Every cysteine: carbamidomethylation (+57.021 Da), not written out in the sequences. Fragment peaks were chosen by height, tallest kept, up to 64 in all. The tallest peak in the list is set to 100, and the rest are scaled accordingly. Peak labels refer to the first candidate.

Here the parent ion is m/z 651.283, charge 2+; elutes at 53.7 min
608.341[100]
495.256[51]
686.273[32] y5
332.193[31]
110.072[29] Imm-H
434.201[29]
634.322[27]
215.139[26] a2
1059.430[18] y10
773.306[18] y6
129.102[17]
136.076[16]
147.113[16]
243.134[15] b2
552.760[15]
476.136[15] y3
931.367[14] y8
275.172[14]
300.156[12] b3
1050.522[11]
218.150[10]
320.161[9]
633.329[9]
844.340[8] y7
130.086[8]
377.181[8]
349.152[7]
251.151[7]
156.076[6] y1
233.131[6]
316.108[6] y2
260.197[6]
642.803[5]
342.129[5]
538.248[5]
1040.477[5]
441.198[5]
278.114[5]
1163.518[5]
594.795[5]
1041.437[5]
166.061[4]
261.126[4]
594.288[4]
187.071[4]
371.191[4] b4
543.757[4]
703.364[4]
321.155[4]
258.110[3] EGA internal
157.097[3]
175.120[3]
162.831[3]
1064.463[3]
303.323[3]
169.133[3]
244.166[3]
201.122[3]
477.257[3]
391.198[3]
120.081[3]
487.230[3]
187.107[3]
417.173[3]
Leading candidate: IEGASASPICCH
Confidence in the match: 0.99
Formula: C52H84N16O19S2
Theoretical neutral mass: 1300.5540 Da
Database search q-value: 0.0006
Residues whose order the peaks leave open: I1-E2, P8-I9

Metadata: Digestion: trypsin. Fragmentation was carried out by HCD.